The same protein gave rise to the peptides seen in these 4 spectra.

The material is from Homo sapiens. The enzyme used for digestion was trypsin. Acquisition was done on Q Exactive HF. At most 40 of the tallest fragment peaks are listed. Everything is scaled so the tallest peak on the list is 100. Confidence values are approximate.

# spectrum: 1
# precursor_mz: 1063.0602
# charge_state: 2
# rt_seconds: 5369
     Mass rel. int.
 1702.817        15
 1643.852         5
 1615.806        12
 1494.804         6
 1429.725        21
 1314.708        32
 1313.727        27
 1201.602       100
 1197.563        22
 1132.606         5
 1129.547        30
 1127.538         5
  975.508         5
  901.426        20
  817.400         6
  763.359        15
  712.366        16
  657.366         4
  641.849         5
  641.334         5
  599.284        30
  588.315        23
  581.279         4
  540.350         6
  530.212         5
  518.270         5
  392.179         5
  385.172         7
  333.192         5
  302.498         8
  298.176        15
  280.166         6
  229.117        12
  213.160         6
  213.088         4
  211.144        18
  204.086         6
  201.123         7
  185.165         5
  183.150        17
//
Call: VLPLSWDIPELVNMGQWK [very strong, 99%]
Peak identities: 183.150 [internal LP-CO] | 185.165 [a2] | 201.123 [internal LS] | 211.144 [internal LP] | 213.160 [b2] | 229.117 [internal DI] | 280.166 [internal PLS-H2O] | 298.176 [internal PLS] | 333.192 [y2] | 518.270 [y4] | 599.284 [internal PLSWD] | 712.366 [internal PLSWDI] | 763.359 [y6] | 975.508 [y8] | 1132.606 [b10-H2O] | 1201.602 [y10] | 1314.708 [y11] | 1429.725 [y12] | 1615.806 [y13] | 1702.817 [y14]

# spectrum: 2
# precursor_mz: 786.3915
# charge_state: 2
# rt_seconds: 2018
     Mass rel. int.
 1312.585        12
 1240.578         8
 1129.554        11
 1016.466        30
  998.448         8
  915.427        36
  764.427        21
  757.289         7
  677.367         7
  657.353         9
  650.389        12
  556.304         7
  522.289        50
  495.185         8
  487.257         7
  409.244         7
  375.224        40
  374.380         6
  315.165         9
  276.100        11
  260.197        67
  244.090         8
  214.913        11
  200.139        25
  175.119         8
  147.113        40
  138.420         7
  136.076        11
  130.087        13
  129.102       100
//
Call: AKDQLTC(+47.98)NKFDLK [strong, 90%]
Peak identities: 129.102 [y1-H2O] | 130.087 [y1-NH3] | 147.113 [y1] | 200.139 [b2] | 244.090 [internal DQ] | 260.197 [y2] | 315.165 [b3] | 375.224 [y3] | 495.185 [internal TC(+47.98)NK] | 522.289 [y4] | 556.304 [b5] | 650.389 [y5] | 657.353 [b6] | 764.427 [y6] | 915.427 [y7] | 998.448 [y8-H2O] | 1016.466 [y8] | 1129.554 [y9] | 1240.578 [y10-NH3] | 1312.585 [b11]

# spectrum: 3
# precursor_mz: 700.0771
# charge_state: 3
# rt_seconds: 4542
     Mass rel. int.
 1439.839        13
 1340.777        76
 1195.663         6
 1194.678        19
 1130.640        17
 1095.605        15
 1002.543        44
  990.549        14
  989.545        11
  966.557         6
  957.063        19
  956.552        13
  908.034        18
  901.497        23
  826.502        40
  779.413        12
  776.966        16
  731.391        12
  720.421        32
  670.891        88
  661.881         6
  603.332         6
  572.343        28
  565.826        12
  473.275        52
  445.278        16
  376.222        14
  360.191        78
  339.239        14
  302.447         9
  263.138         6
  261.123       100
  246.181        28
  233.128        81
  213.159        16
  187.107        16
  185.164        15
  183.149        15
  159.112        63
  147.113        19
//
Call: SVPYVIVPLKTGLQEVEVK [very strong, 99%]
Peak identities: 147.113 [y1] | 159.112 [a2] | 185.164 [internal VI-CO] | 187.107 [b2] | 213.159 [internal VI] | 233.128 [internal PY-CO] | 246.181 [y2] | 261.123 [internal PY] | 263.138 [internal YV] | 339.239 [internal PLK] | 360.191 [internal VPY] | 376.222 [internal YVI] | 473.275 [internal PYVI] | 565.826 [y10²⁺] | 572.343 [internal PYVIV] | 603.332 [y5] | 661.881 [y12-H2O²⁺] | 670.891 [y12²⁺] | 720.421 [y13²⁺] | 731.391 [y6] | 776.966 [y14²⁺] | 826.502 [y15²⁺] | 901.497 [y8] | 908.034 [y16²⁺] | 956.552 [y17²⁺] | 1002.543 [y9] | 1130.640 [y10] | 1340.777 [y12] | 1439.839 [y13]

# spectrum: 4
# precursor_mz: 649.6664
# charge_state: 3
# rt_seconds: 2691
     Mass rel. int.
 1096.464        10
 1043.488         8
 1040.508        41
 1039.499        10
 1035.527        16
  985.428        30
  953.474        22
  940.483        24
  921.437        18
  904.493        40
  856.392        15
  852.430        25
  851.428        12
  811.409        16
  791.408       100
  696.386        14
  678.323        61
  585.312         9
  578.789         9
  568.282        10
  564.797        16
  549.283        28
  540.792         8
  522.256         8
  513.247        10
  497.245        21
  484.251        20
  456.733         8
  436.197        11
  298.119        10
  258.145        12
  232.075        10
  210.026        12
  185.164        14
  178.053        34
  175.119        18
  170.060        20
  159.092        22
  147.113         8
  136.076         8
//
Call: RPQDAKN(+0.98)TMILEIC(+57.02)TR [very strong, 98%]
Peak identities: 175.119 [y1] | 436.197 [y3] | 456.733 [b8²⁺] | 497.245 [b4] | 513.247 [b9-H2O²⁺] | 522.256 [b9²⁺] | 549.283 [y4] | 568.282 [b5] | 578.789 [b10²⁺] | 678.323 [y5] | 696.386 [b6] | 791.408 [y6] | 811.409 [b7] | 904.493 [y7] | 1035.527 [y8] | 1043.488 [b9]

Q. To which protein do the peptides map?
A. Complement C3 (C3, P01024).